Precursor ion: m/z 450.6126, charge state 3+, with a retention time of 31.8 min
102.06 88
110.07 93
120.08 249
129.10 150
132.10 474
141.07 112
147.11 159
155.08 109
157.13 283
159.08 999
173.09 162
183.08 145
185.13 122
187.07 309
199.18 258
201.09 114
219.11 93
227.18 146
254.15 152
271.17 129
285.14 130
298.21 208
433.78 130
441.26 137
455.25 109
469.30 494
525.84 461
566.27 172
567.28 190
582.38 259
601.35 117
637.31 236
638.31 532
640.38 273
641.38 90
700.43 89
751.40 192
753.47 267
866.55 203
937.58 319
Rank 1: DALIALIKEHVK, secure
PTMs: none
Elemental formula: C62H108N16O17
Precursor error: +6.0 ppm
Matched intensity: 58%
Bond coverage: 7 of 11
Protein: Uncharacterized protein (SAMN02745219_03398, A0A1M6MCK5)
Location: 14-25
Measured neutral mass: 1348.816 Da
Stretches of unproven order: D1-A2, K8-V11
Peak annotations:
immonium E 102.06
immonium H 110.07
y1-H2O 129.10
y1 147.11
internal AL-CO 157.13
a2 159.08
internal AL 185.13
b2 187.07
internal LI-CO 199.18
internal LI 227.18
internal ALI 298.21
y7^2 433.78
y8^2 469.30
y9^2 525.84
y10^2 582.38
y5 640.38
y6 753.47
y7 866.55
y8 937.58

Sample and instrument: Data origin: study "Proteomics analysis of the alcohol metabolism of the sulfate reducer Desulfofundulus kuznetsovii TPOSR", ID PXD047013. The material is from Desulfofundulus sp. TPOSR. Sample details: strain: TPOSR (DSM 110707); genome: GCF_011393055.1; material: cells; treatment: lactate (20 mM) as electron donor; time: mid-exponential phase. The proteins had been digested by trypsin. Measured on Orbitrap Exploris 480 (HCD).